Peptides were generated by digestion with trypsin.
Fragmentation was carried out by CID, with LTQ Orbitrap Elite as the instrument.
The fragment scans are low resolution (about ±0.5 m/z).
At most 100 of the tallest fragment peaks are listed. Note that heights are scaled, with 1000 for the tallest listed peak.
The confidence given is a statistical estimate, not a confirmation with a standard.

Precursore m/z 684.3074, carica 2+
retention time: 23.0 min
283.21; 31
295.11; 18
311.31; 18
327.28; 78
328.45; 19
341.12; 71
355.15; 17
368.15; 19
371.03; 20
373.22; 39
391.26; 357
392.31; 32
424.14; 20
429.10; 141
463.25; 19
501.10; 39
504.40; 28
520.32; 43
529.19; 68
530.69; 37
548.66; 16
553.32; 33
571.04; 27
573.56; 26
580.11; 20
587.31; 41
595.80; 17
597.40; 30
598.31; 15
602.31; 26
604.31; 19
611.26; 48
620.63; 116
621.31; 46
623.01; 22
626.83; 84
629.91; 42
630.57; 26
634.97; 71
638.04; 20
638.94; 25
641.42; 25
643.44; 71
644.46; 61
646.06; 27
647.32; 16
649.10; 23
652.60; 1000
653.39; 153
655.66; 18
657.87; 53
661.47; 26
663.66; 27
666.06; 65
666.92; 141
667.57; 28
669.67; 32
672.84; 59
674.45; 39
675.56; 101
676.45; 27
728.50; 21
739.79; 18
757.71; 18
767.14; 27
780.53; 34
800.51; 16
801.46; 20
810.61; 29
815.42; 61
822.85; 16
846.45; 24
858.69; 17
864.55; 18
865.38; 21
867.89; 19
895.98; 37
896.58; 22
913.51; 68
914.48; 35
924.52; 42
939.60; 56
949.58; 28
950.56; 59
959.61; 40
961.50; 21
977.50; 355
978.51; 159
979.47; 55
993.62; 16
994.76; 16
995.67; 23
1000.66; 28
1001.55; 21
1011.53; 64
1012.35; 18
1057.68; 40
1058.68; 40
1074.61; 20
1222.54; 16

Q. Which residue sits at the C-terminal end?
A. Lysine, i.e. K.

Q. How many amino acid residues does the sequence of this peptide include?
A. 12 residues long.

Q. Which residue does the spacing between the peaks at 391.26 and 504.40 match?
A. Subtraction gives 113.14, which matches the residue mass of leucine or isoleucine (L/I) (113.08).

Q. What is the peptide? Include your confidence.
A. M[Oxidation]YGGQSSHIPM[Oxidation]K
Reliability: 99%

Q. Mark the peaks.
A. a2 (283.21) | y3-H2O (373.22) | y3 (391.26) | y3 isotope (392.31) | y4 (504.40) | b5 (553.32) | y5 (641.42) | precursor-H2O++ (675.56) | y6 (728.50) | y7 (815.42) | b8-H2O (846.45) | b9 (977.50) | b9 isotope (978.51) | y9 (1000.66) | y9 isotope (1001.55)

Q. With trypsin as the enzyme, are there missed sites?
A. No, none.

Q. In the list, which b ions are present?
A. b5 and b9.